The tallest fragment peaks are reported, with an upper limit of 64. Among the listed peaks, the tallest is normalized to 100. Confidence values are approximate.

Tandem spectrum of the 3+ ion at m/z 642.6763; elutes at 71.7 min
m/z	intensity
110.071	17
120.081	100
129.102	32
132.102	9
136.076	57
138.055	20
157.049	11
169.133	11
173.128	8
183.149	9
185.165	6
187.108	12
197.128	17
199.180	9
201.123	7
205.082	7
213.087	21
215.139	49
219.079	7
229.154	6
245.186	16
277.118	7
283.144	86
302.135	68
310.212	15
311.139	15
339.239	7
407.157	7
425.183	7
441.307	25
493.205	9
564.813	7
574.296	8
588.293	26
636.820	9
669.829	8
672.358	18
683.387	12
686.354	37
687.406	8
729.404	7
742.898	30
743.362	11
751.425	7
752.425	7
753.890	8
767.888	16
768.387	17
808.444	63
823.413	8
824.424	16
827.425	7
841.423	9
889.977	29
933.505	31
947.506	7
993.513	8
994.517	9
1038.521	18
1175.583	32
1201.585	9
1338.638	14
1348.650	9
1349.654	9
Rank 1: FYNELRVAPEEHPVLL
Estimated probability: 99%
Mods: none
Molecular formula: C90H136N22O25
Theoretical neutral mass: 1925.0047 Da
Precursor error: +1.2 ppm
Intensity explained: 50%
Bond coverage: 9 of 15
Order taken from the database: E4-R6, V7-A8, P9-E11, P13-V14
Annotated peaks: immonium F 120.081, a2 283.144, y14 2+ 808.444, immonium Y 136.076, y8 933.505, y15 2+ 889.977, y4 441.307, immonium H 110.071, int(PV) 197.128, y2 245.186, int(PVL) 310.212, b2 311.139, b12 2+ 743.362, int(PV-CO) 169.133, b10-H2O 1201.585, b11 M+1 1349.654, b14 2+ 841.423, int(PEEH) 493.205, b8 M+1 994.517, y1 132.102, b11 1348.650, b8 993.513, b6 823.413, int(YNE) 407.157, b3 425.183, y13 2+ 751.425

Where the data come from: Sample source (organism): Homo sapiens. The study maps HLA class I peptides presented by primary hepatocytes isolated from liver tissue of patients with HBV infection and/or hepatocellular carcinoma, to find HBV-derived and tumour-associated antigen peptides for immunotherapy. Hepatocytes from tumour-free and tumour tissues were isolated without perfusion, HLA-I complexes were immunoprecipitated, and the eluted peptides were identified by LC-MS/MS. The sample: extract: HLA-I bound peptides (immunoprecipitation). Sample preparation did not include digestion with a protease. Instrument = Orbitrap Fusion Lumos; fragmentation = HCD.